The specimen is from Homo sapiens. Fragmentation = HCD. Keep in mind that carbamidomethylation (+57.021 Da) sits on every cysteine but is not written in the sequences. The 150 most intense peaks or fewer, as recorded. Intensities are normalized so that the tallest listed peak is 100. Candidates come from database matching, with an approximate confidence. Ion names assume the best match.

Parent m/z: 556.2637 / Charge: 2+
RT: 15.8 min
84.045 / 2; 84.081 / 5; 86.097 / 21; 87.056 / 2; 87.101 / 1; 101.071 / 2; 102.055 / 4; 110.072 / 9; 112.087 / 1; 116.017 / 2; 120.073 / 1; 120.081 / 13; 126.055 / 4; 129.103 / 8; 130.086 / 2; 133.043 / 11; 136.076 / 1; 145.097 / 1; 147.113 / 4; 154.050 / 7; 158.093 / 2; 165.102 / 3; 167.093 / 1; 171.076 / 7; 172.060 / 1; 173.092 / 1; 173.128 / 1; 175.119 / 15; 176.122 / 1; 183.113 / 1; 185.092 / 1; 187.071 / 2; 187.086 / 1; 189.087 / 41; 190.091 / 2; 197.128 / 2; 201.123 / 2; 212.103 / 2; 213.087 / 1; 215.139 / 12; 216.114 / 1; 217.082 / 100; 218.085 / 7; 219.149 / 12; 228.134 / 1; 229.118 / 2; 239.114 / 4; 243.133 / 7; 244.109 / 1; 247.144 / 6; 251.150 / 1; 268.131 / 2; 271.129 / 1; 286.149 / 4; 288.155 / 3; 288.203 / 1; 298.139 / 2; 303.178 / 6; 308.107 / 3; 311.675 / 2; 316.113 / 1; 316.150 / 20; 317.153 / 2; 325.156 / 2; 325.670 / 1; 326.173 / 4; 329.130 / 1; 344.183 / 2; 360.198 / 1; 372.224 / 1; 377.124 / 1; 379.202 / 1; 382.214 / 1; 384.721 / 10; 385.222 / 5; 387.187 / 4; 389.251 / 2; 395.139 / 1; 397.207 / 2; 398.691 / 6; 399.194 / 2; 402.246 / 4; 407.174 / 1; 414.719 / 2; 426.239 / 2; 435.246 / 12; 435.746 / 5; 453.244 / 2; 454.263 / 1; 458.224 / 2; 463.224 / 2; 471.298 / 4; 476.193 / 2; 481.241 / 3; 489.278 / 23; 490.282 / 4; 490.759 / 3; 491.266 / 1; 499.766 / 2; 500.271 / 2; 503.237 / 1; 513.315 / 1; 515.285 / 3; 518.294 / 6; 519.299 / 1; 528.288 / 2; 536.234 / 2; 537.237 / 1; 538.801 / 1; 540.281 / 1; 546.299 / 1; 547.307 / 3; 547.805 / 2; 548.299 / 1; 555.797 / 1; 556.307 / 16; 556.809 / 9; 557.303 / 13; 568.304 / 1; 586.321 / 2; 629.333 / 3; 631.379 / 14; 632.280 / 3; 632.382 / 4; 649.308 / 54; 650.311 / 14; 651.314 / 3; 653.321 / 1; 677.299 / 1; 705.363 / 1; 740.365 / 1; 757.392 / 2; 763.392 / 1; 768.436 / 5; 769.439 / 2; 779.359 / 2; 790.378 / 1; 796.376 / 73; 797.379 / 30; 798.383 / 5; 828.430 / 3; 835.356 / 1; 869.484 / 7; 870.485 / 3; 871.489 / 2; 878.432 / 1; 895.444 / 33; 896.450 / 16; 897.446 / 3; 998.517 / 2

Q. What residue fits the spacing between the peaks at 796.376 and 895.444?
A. The gap equals 99.068 and corresponds to valine (V), which has a residue mass of 99.068.

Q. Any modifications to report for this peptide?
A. No, none to report.

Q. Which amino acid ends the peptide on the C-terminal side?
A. Arginine (R).

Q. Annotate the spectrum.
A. 175.12 = y1 +R, 303.18 = y2 +Q, 402.25 = y3 +V, 489.28 = y4 +S, 649.31 = y5 +C, 325.16 = y5²⁺, 796.38 = y6 +F, 398.69 = y6²⁺, 895.44 = y7 +V, 217.08 = b2 +SE, 316.15 = b3 +V, 158.09 = y1-NH3, 286.15 = y2-NH3, 632.28 = y5-NH3, 298.14 = b3-H2O, 189.09 = a2, 288.16 = a3, 201.12 = int. EV-CO, 219.15 = int. VF-CO, 228.13 = int. VQ, 229.12 = int. EV, 247.14 = int. VF, 308.11 = int. FC, 395.14 = int. FCS, 407.17 = int. VFC, 84.05 = immonium E-H2O, 101.07 = immonium Q, 102.06 = immonium E, 112.09 = immonium R-NH3, 120.08 = immonium F, 133.04 = immonium C(cam), 176.12 = y1 isotope, 190.09 = a2 isotope, 218.09 = b2 isotope, 317.15 = b3 isotope, 399.19 = y6²⁺ isotope, 490.28 = y4 isotope, 650.31 = y5 isotope, 651.31 = y5 2nd isotope, 797.38 = y6 isotope, 798.38 = y6 2nd isotope, 896.45 = y7 isotope, 897.45 = y7 2nd isotope

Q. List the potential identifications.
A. SEVFCSVQR 99%

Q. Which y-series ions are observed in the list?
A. y1, y2, y3, y4, y5, y6 and y7.

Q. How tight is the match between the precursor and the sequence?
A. By calculation the m/z is 556.2637, which means an error of 0.0 ppm.

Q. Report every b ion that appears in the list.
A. b2 and b3.

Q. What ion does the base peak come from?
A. m/z 217.082 is identified as b2, representing the first 2 residues (SE), charge 1+.